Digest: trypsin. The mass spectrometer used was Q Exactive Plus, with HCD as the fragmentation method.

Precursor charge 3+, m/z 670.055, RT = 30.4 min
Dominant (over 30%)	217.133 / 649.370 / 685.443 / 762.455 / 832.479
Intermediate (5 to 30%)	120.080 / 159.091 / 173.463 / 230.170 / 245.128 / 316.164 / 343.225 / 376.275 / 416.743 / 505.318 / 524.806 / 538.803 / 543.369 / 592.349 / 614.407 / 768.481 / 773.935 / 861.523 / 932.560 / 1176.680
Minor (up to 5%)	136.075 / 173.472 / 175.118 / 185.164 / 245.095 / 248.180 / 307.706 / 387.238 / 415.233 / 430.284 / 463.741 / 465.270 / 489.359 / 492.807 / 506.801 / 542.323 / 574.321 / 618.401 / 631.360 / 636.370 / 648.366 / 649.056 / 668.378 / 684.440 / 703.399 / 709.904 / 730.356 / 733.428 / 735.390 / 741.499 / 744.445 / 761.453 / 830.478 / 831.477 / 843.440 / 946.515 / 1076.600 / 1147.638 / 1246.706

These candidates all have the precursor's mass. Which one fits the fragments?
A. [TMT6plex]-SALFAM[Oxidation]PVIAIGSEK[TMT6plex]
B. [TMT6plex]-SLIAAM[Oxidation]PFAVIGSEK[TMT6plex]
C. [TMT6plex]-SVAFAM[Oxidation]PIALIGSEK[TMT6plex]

Choose B, [TMT6plex]-SLIAAM[Oxidation]PFAVIGSEK[TMT6plex]. The b and y ion matches total 6 for A, 16 for B and 6 for C.

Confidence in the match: very strong
Interpreted peaks: {"376.275": "y1", "505.318": "y2", "592.349": "y3", "649.370": "y4", "762.455": "y5", "861.523": "y6", "932.560": "y7", "1176.680": "y9", "430.284": "b2", "543.369": "b3", "614.407": "b4", "685.443": "b5", "832.479": "b6", "1076.600": "b8", "1147.638": "b9", "1246.706": "b10", "631.360": "y4-H2O", "744.445": "y5-H2O", "768.481": "b6-CH4SO", "217.133": "PF-CO internal", "245.095": "M[Oxidation]P internal", "245.128": "PF internal", "316.164": "PFA internal", "415.233": "PFAV internal", "120.080": "immonium F", "230.170": "whole tag"}